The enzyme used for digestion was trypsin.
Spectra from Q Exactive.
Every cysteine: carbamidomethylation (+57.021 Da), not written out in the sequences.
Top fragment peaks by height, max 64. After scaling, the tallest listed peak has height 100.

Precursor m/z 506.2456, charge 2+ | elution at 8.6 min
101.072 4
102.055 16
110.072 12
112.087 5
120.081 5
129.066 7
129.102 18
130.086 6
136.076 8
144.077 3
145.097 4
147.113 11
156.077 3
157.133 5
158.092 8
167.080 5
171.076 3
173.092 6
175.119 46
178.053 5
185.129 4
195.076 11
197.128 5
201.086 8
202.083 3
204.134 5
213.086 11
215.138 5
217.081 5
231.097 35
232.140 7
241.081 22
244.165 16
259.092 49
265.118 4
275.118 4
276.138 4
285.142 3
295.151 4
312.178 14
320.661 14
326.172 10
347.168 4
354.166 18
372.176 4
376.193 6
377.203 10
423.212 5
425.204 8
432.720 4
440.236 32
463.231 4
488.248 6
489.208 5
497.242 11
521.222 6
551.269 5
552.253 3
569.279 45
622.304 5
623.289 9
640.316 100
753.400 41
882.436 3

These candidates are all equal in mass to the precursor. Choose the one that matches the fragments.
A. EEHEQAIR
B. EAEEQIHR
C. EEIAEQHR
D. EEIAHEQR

Candidate C. Matches among the b and y ions: 5 for A, 4 for B, 12 for C and 10 for D.

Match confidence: 0.99
Peak labels:
101.072	immonium Q
102.055	a1
110.072	immonium H
112.087	immonium R-NH3
157.133	int. IA-CO
158.092	y1-NH3
173.092	int. AE-CO
175.119	y1
185.129	int. IA
201.086	int. AE
231.097	a2
241.081	b2-H2O
259.092	b2
276.138	y4-H2O^2
285.142	y4^2
295.151	y2-NH3
312.178	y2
320.661	y5^2
354.166	b3-H2O
372.176	b3
377.203	y6^2
423.212	y3-NH3
425.204	b4-H2O
432.720	y7-H2O^2
440.236	y3
497.242	parent-H2O^2
551.269	y4-H2O
552.253	y4-NH3
569.279	y4
622.304	y5-H2O
623.289	y5-NH3
640.316	y5
753.400	y6
882.436	y7